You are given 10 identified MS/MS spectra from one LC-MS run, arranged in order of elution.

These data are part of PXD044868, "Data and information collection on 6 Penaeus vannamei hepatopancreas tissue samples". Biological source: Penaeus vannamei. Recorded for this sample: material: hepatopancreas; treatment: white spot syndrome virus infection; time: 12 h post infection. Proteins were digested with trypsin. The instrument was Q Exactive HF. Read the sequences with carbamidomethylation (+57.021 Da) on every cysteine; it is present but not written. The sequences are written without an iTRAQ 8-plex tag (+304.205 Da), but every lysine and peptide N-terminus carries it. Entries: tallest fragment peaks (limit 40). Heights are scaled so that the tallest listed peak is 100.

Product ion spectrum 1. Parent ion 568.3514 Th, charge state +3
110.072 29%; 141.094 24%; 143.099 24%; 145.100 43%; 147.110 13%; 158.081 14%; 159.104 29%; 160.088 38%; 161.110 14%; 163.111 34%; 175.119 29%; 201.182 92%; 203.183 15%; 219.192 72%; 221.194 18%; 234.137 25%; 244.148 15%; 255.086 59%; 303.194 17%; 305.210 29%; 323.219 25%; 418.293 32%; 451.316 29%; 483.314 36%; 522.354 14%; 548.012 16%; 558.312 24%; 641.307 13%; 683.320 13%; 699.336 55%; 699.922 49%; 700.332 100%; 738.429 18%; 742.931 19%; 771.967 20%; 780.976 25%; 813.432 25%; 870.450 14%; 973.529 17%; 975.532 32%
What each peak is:
305.21 → intact tag
418.29 → b1
451.32 → y1
483.31 → b3²⁺
522.35 → y2
738.43 → y4
Match: LKDSEAK (confidence 0.90)
Elemental formula: C54[13C]21H131N18[15N]3O22
Monoisotopic mass: 1702.0393 Da
Error: -4.1 ppm
Measured neutral mass: 1702.032 Da

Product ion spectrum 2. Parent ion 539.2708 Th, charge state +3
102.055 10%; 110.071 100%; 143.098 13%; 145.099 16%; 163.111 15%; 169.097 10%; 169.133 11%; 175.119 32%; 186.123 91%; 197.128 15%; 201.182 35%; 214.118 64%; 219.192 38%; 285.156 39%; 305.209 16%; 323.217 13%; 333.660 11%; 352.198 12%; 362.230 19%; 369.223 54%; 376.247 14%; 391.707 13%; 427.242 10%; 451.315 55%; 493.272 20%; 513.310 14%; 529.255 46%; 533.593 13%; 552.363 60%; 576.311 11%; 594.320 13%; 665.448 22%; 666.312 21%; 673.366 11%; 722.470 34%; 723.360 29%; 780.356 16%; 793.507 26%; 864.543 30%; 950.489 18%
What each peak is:
102.06 → immonium E
110.07 → immonium H
175.12 → y1
305.21 → intact tag
333.66 → y5²⁺
352.20 → y3-NH3
362.23 → b1
369.22 → y3
493.27 → b2
529.26 → y4
533.59 → precursor-NH3³⁺
576.31 → b3-H2O
594.32 → b3
666.31 → y5
723.36 → b4
780.36 → y6
950.49 → b6
Match: GMTELNHCPPR (confidence 0.99)
Elemental formula: C60[13C]7H110N21[15N]O20S2
Monoisotopic mass: 1614.7913 Da
Error: -0.5 ppm
Measured neutral mass: 1614.791 Da

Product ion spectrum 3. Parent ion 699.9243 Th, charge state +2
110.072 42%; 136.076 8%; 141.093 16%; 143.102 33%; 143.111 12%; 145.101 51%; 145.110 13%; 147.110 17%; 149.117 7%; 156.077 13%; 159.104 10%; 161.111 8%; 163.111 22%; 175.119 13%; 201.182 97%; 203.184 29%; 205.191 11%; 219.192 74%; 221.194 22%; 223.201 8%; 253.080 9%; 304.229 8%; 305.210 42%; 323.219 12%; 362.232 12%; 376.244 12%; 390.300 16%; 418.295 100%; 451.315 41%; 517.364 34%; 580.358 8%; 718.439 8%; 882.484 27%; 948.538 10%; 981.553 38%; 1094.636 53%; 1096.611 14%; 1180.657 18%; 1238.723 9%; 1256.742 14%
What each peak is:
305.21 → intact tag
390.30 → a1
418.30 → b1
451.32 → y1
517.36 → b2
580.36 → y2
718.44 → b4
882.48 → y5
948.54 → b6
981.55 → y6
Match: IVSNTEK (confidence 0.98)
Elemental formula: C47[13C]14H107N15[15N]2O19
Monoisotopic mass: 1397.8340 Da
Error: +0.1 ppm
Measured neutral mass: 1397.834 Da

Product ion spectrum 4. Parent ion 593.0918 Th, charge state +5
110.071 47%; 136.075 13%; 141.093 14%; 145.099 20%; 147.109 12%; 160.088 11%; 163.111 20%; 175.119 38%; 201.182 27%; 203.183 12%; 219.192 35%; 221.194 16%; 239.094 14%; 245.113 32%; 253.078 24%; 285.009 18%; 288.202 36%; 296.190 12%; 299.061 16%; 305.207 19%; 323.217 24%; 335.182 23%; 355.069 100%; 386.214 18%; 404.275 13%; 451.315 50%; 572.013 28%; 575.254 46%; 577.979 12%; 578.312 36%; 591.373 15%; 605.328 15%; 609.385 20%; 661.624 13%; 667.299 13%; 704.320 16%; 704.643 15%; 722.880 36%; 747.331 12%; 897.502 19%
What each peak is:
110.07 → immonium H
296.19 → y3-H2O²⁺
451.32 → y1
591.37 → y3-H2O
609.39 → y3
661.62 → b13³⁺
704.32 → b14³⁺
747.33 → b15³⁺
Match: TWHPEHFTCAHCNQELGTK (confidence 0.90)
Elemental formula: C115[13C]14H193N37[15N]2O37S2
Monoisotopic mass: 2960.4271 Da
Error: -1.5 ppm
Measured neutral mass: 2960.423 Da

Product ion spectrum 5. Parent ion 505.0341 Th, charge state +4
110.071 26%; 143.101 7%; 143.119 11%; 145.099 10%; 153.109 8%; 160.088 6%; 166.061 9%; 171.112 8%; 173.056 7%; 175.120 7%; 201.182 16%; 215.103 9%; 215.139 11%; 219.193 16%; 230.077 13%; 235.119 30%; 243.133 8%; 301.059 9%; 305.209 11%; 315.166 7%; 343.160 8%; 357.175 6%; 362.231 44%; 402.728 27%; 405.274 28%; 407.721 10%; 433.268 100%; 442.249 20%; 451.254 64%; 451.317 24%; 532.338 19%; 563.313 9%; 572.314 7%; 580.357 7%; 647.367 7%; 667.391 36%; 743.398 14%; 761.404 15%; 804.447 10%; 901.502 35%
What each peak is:
110.07 → immonium H
143.12 → internal AV-CO
171.11 → internal AV
173.06 → internal DG
215.10 → internal VD
215.14 → internal IE-CO
230.08 → internal DGG
235.12 → internal PH
243.13 → internal IE
305.21 → intact tag
343.16 → internal AVDG
357.18 → internal GGIE
362.23 → b1
402.73 → y4²⁺
405.27 → a2
433.27 → b2
442.25 → y5-H2O²⁺
451.25 → y5²⁺
451.32 → y1
532.34 → b3
563.31 → y7-H2O²⁺
572.31 → y7²⁺
580.36 → y2
647.37 → b4
667.39 → y3
743.40 → y11²⁺
761.40 → b6
804.45 → y4
901.50 → y5
Match: GAVDGGIEIPHSEK (confidence 0.99)
Elemental formula: C74[13C]14H145N23[15N]2O28
Monoisotopic mass: 2016.1101 Da
Error: -1.4 ppm
Measured neutral mass: 2016.107 Da

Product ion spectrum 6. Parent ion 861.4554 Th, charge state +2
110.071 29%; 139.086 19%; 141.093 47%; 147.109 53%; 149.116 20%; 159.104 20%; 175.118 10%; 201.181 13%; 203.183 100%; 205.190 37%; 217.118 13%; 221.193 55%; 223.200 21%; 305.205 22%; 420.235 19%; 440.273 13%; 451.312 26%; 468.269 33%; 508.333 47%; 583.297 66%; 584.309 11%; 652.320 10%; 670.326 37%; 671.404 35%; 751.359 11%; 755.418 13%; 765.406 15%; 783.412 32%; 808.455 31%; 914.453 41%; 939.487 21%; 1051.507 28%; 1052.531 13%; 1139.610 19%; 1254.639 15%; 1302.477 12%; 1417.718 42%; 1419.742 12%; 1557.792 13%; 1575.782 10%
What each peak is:
110.07 → immonium H
440.27 → a1
451.31 → y1
468.27 → b1
508.33 → y2
583.30 → b2
652.32 → b3-H2O
670.33 → b3
671.40 → y3
755.42 → a4
765.41 → b4-H2O
783.41 → b4
808.46 → y4
914.45 → b5
939.49 → y5
1051.51 → b6
1139.61 → y7
1254.64 → y8
Match: YDSIMHYGK (confidence 0.99)
Elemental formula: C64[13C]14H120N18[15N]2O21S
Monoisotopic mass: 1720.9068 Da
Error: -6.1 ppm
Measured neutral mass: 1720.896 Da

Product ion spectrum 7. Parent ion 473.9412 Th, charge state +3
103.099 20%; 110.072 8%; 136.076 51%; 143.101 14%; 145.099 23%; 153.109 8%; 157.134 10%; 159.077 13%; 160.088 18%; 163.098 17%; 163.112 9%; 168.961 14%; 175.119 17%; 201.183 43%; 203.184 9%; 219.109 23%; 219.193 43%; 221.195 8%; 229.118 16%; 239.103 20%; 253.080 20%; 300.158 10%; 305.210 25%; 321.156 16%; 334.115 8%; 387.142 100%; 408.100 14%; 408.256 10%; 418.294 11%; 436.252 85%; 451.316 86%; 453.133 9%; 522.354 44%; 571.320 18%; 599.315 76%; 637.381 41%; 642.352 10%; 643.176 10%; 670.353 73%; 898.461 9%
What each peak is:
136.08 → immonium Y
229.12 → internal LD
305.21 → intact tag
408.26 → a1
436.25 → b1
451.32 → y1
522.35 → y2
571.32 → a2
599.32 → b2
637.38 → y3
642.35 → a3
670.35 → b3
898.46 → b5
Match: MYALDAK (confidence 0.99)
Elemental formula: C50[13C]14H106N14[15N]2O17S
Monoisotopic mass: 1418.8053 Da
Error: -2.5 ppm
Measured neutral mass: 1418.802 Da

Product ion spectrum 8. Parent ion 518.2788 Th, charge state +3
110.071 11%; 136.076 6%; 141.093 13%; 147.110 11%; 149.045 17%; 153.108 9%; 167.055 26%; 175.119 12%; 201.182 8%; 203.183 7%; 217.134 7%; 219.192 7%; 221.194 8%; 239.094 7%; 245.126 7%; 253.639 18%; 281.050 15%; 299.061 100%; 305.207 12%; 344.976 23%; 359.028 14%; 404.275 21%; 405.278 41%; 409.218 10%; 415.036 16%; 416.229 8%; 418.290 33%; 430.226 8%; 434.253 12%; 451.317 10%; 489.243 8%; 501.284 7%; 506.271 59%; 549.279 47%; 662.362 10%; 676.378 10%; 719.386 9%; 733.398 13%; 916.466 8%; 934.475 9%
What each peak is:
175.12 → y1
245.13 → y2-NH3
253.64 → y4²⁺
409.22 → y3
434.25 → b1
489.24 → y4-NH3
506.27 → y4
549.28 → b2
662.36 → b3
676.38 → y6
719.39 → b4
733.40 → y7
916.47 → b7-H2O
934.48 → b7
Match: EDLGTGGLPFSR (confidence 0.99)
Elemental formula: C61[13C]7H109N18[15N]O22
Monoisotopic mass: 1551.8200 Da
Error: -3.5 ppm
Measured neutral mass: 1551.815 Da

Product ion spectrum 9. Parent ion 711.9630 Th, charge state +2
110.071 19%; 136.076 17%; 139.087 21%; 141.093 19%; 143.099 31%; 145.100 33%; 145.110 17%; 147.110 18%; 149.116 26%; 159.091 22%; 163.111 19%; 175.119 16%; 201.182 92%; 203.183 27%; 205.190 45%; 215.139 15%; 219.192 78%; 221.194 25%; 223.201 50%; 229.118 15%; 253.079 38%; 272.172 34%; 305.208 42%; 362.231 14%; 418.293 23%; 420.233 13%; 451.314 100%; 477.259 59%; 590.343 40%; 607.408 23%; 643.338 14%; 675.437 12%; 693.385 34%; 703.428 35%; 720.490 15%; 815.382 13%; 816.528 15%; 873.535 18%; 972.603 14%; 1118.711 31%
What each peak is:
362.23 → b1
451.31 → y1
477.26 → b2
590.34 → b3
607.41 → y3
675.44 → a4
703.43 → b4
720.49 → y4
873.54 → b6
972.60 → b7
Match: GDLLLGVK (confidence 0.99)
Elemental formula: C51[13C]14H115N15[15N]2O17
Monoisotopic mass: 1421.9067 Da
Error: +3.3 ppm
Measured neutral mass: 1421.911 Da

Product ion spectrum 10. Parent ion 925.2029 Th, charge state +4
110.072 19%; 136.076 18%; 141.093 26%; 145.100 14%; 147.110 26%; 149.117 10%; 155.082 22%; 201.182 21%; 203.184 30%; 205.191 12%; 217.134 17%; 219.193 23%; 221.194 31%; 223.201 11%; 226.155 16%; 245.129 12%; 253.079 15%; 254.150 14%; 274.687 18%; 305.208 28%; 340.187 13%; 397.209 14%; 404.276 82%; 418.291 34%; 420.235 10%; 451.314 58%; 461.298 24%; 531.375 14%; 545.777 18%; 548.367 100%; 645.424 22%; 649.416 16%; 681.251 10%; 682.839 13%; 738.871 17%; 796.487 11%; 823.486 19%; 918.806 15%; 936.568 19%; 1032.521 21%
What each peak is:
254.15 → internal PGV
274.69 → y2²⁺
305.21 → intact tag
404.28 → b1
451.31 → y1
461.30 → b2
548.37 → y2
649.42 → y3
681.25 → internal PFSSM[+15.9949]D
738.87 → y10²⁺
796.49 → y4
1032.52 → b9
Match: VGPGSGGTDFNADNLDFPGVPFSSM[+15.9949]DFTPK (confidence 0.90)
Elemental formula: C151[13C]14H245N39[15N]2O53S
Monoisotopic mass: 3696.7868 Da
Error: -1.2 ppm
Measured neutral mass: 3696.782 Da